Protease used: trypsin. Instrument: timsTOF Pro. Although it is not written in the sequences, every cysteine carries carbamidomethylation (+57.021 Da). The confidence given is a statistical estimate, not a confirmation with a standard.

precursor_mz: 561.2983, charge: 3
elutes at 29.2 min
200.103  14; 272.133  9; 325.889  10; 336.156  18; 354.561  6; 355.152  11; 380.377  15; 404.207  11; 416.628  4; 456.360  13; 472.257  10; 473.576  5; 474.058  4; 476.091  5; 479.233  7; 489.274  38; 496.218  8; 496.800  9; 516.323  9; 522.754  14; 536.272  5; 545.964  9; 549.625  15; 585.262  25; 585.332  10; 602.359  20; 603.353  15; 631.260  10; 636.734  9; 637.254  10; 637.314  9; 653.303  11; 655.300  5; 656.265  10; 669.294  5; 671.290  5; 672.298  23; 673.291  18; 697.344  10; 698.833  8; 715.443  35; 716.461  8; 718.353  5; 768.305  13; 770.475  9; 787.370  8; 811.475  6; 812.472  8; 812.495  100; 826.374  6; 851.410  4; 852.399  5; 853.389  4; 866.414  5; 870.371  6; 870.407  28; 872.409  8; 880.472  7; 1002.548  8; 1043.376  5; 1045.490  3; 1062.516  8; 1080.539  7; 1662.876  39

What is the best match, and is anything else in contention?
RDPTN[Deamidated]SPTPLIQVSR
ID confidence: 0.95

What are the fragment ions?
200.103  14 unassigned; 272.133  9 b2; 325.889  10 unassigned; 336.156  18 unassigned; 354.561  6 unassigned; 355.152  11 unassigned; 380.377  15 unassigned; 404.207  11 unassigned; 416.628  4 unassigned; 456.360  13 unassigned; 472.257  10 y4-NH3; 473.576  5 unassigned; 474.058  4 unassigned; 476.091  5 unassigned; 479.233  7 unassigned; 489.274  38 y4; 496.218  8 unassigned; 496.800  9 y9-H2O^2; 516.323  9 unassigned; 522.754  14 unassigned; 536.272  5 unassigned; 545.964  9 unassigned; 549.625  15 unassigned; 585.262  25 b5; 585.332  10 y5-NH3; 602.359  20 y5; 603.353  15 unassigned; 631.260  10 unassigned; 636.734  9 unassigned; 637.254  10 unassigned; 637.314  9 unassigned; 653.303  11 unassigned; 655.300  5 unassigned; 656.265  10 unassigned; 669.294  5 unassigned; 671.290  5 unassigned; 672.298  23 b6; 673.291  18 unassigned; 697.344  10 unassigned; 698.833  8 unassigned; 715.443  35 y6; 716.461  8 unassigned; 718.353  5 unassigned; 768.305  13 unassigned; 770.475  9 unassigned; 787.370  8 unassigned; 811.475  6 unassigned; 812.472  8 unassigned; 812.495  100 y7; 826.374  6 unassigned; 851.410  4 unassigned; 852.399  5 b8-H2O; 853.389  4 unassigned; 866.414  5 unassigned; 870.371  6 unassigned; 870.407  28 b8; 872.409  8 unassigned; 880.472  7 unassigned; 1002.548  8 unassigned; 1043.376  5 unassigned; 1045.490  3 unassigned; 1062.516  8 b10-H2O; 1080.539  7 b10; 1662.876  39 unassigned

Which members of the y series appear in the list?
y4, y5, y6 and y7.

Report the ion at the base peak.
m/z 812.495 is labelled y7, which refers to the last 7 residues (PLIQVSR), charge 1+.

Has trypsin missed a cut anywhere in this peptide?
1 (after R1).

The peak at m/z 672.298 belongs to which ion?
m/z 672.298 = b6; the first 6 residues (RDPTNS), charge 1+.